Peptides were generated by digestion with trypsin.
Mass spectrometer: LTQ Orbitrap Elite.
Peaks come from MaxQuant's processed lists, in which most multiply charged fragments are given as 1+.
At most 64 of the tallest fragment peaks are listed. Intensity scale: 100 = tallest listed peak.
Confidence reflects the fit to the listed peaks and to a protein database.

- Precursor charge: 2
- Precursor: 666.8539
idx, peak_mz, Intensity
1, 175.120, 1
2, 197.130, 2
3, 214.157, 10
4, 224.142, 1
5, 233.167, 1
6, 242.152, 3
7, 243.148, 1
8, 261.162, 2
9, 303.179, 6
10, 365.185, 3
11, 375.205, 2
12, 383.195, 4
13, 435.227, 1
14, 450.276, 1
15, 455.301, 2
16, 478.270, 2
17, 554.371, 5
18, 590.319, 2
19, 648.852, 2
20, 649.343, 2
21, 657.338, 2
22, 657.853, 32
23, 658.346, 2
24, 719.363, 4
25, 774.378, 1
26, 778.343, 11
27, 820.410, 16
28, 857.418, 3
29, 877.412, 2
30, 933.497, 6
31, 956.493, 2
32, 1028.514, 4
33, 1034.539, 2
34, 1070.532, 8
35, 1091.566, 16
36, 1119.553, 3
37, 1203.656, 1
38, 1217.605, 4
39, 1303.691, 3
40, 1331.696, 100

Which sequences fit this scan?
QIGTITEATEAAK [confident]

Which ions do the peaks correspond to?
m/z 214.16: a2
m/z 224.14: b2-H2O
m/z 242.15: b2
m/z 383.20: b4-NH3
m/z 590.32: y6
m/z 657.85: precursor-H2O 2+
m/z 658.35: precursor-NH3 2+
m/z 719.36: y7
m/z 820.41: y8
m/z 933.50: y9
m/z 1034.54: y10
m/z 1091.57: y11

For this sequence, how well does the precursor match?
m/z calculated: 666.8539. Resulting error: 0.0 ppm.

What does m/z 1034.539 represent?
m/z: 1034.539 | Ion: y10 | Description: the last 10 residues (TITEATEAAK), charge 1+

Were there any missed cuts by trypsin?
Zero missed sites.

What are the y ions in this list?
y6, y7, y8, y9, y10 and y11.